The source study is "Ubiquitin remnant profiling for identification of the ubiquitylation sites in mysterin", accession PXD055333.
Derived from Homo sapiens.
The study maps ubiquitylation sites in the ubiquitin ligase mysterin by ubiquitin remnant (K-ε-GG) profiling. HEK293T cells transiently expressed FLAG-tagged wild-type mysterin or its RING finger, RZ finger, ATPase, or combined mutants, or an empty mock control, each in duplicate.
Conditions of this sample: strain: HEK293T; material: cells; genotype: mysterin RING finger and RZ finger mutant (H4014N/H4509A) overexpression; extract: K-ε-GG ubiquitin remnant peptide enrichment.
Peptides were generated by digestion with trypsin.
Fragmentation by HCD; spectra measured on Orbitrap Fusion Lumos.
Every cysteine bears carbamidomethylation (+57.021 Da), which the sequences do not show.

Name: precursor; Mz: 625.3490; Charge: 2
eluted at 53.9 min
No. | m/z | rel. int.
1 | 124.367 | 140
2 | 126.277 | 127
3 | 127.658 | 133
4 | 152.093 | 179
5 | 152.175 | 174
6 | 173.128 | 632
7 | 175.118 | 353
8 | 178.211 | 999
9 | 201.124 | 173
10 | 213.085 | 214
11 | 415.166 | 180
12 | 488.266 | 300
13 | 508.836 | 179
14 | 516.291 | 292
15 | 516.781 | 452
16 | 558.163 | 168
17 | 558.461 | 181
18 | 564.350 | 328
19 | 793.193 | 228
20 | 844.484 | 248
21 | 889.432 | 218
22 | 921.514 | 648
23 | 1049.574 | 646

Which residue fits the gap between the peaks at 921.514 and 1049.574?
The gap comes to 128.060. The residue that fits is glutamine (Q), residue mass 128.059.

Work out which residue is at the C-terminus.
Arginine, symbol R.

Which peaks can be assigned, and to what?
173.128 is a2, 175.118 is y1, 201.124 is b2, 516.781 is y7-NH3 2+, 564.350 is y4, 921.514 is y6, 1049.574 is y7

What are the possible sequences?
  SLQDK[+114.0429]YLLR (very strong, 99%)

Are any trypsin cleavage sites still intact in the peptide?
None were missed.